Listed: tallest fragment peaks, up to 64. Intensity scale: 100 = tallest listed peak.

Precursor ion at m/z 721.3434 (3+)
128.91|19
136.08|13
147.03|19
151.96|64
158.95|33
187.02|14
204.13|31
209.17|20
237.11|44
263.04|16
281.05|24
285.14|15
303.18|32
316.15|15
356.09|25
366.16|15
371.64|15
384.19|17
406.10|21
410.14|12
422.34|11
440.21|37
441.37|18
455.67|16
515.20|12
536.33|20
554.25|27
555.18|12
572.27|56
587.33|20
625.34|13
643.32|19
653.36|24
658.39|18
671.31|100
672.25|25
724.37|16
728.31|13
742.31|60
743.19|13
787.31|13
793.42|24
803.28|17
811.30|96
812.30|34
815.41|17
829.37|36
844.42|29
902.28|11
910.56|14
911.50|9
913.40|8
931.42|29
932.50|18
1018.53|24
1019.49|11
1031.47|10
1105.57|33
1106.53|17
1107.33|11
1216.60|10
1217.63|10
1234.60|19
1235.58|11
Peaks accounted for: {"y1 +K": 147.03, "y2 +G": 204.13, "y3 +V": 303.18, "y4 +H": 440.21, "y5 +F": 587.33, "y6 +A": 658.39, "y7 +E": 787.31, "y8 +G": 844.42, "y9 +S": 931.42, "y10 +S": 1018.53, "y11 +S": 1105.57, "y12 +E": 1234.60, "b2 +(ac)-HT": 281.05, "b4 +FS": 515.20, "b5 +G": 572.27, "b6 +V": 671.31, "b7 +A": 742.31, "b7++": 371.64, "b8 +S": 829.37, "y3-H2O": 285.14, "y9-H2O": 913.40, "y17-H2O++": 815.41, "b2-H2O": 263.04, "b3-H2O": 410.14, "b5-H2O": 554.25, "b7-H2O": 724.37, "b8-H2O": 811.30, "a6": 643.32, "a1 or y3++": 151.96, "b5-H2O isotope": 555.18, "b6 isotope": 672.25, "b7 isotope": 743.19, "b8-H2O isotope": 812.30, "y9 isotope": 932.50, "y10 isotope": 1019.49, "y11 isotope": 1106.53, "y12 isotope": 1235.58}
Proposed sequence: (ac)-HTFSGVASVESSSGEAFHVGK [90%]
PTMs: acetylation on the N-terminus; Explained intensity: 69%; Bonds covered: 18 of 20; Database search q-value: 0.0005; Protein: Alpha-2-HS-glycoprotein (AHSG, P12763); Order taken from the database: H1-T2, F3-S4

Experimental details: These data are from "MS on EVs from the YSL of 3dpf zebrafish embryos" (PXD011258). organism=Danio rerio. Enzyme: trypsin. Data were collected with HCD fragmentation on LTQ Orbitrap. The fragment scans are low resolution (about ±0.5 m/z).